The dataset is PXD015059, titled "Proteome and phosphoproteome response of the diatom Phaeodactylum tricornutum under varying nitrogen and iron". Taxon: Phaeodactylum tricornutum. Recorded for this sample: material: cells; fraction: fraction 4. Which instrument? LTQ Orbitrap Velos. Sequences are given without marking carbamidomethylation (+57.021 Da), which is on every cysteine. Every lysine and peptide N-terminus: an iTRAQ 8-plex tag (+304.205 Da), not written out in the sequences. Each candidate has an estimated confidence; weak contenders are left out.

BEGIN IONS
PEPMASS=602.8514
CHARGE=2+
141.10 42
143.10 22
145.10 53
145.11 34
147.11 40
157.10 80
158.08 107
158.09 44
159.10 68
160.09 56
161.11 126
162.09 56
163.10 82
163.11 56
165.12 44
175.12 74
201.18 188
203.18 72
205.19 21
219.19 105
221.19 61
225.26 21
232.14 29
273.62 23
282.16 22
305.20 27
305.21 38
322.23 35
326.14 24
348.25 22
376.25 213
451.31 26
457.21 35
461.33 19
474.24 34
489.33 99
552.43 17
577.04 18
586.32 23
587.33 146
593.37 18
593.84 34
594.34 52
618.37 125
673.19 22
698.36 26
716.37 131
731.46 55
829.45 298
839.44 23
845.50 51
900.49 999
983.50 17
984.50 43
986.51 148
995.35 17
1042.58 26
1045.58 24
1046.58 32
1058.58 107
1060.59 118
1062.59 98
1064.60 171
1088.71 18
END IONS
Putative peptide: AIELNQGR [high, 99%]
PTMs: only the fixed ones
Formula: C44[13C]7H89N16[15N]O16
Mass error: +0.3 ppm
Explained intensity: 31%
Backbone bonds with an ion: 7 of 7
Precursor neutral mass: 1203.688 Da
Residues the ladder does not order: none
Peak identities: y1 = 175.12 | y2 = 232.14 | y4 = 474.24 | y5 = 587.33 | y6 = 716.37 | y7 = 829.45 | b1 = 376.25 | b2 = 489.33 | b3 = 618.37 | b4 = 731.46 | b5 = 845.50 | y1-NH3 = 158.09 | y4-NH3 = 457.21 | y6-H2O = 698.36 | a1 = 348.25 | a2 = 461.33 | precursor-H2O 2+ = 593.84 | precursor-NH3 2+ = 594.34 | tag ion = 305.21